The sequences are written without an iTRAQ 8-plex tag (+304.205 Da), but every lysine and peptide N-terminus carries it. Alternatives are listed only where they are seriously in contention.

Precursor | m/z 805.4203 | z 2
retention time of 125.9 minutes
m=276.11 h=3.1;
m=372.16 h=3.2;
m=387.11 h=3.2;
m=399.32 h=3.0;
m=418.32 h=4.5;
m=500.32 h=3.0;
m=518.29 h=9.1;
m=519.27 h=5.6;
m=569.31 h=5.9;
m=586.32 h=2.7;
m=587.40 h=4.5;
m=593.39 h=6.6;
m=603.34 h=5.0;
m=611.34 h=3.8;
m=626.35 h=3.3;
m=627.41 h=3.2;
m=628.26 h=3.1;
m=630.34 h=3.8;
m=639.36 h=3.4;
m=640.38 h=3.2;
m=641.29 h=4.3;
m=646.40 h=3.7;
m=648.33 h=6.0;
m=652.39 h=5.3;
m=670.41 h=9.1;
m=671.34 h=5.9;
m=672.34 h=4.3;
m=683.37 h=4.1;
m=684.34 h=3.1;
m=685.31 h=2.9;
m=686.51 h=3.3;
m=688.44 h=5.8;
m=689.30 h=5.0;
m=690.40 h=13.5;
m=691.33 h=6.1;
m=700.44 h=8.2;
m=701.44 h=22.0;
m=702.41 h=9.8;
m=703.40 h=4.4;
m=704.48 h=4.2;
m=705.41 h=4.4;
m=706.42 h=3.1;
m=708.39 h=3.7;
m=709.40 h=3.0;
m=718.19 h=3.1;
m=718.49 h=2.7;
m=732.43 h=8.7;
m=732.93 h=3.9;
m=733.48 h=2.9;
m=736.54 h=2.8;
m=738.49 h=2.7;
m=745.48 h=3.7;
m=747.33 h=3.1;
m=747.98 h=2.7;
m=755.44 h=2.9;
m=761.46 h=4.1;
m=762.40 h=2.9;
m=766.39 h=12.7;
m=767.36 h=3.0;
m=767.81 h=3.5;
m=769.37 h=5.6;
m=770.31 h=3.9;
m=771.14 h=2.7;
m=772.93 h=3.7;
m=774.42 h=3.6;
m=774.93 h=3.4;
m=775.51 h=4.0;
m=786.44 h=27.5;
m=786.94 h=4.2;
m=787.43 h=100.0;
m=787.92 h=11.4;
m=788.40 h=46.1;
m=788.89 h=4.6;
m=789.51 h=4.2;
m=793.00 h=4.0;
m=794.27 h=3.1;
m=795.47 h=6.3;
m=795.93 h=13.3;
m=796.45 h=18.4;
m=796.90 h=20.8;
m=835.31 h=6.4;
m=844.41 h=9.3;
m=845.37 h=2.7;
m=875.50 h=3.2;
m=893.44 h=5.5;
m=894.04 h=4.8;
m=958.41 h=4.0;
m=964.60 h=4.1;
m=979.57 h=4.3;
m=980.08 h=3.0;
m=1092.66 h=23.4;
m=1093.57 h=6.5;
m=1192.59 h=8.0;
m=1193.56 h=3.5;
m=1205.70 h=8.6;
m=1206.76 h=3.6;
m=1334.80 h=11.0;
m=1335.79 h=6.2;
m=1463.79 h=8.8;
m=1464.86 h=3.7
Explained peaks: 276.11 y2, 518.29 y4, 646.40 y5, 747.33 y6, 844.41 y7, 958.41 y8, 1192.59 y10, 418.32 b1, 652.39 b3, 766.39 b4, 964.60 b6, 1092.66 b7, 1205.70 b8, 1334.80 b9, 1463.79 b10, 500.32 y4-18, 738.49 a4, 796.45 precursor-18^2+, 767.36 b4 iso1, 845.37 y7 iso1, 1093.57 b7 iso1, 1193.56 y10 iso1, 1206.76 b8 iso1, 1335.79 b9 iso1, 1464.86 b10 iso1
Possible identities:
1. LSFNPTQLEEQ: 99%
Mods: only the fixed ones
Formula: C64[13C]7H112N17[15N]O24
Source protein: Beta-lactoglobulin (LGB, P02754)
Taxon: Bos taurus
Observed mass: 1608.826 Da
Peptide ends: one end was not made by the enzyme
Residues the ladder does not order: S2-F3

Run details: The sample was prepared from Homo sapiens. The sample: material: brain frontal lobe extract; clinical group: non-dementia postmortem; extract: streptavidin affinity capture eluate with biotinylated somatostatin peptide baits; mixed baits: SST28, SST14, SST14Δ7–10 control. Enzymatic digestion was performed using trypsin. Instrument: Orbitrap Fusion ETD (fragmentation by CID). Fragments were measured at unit resolution, so match them within 0.5 m/z.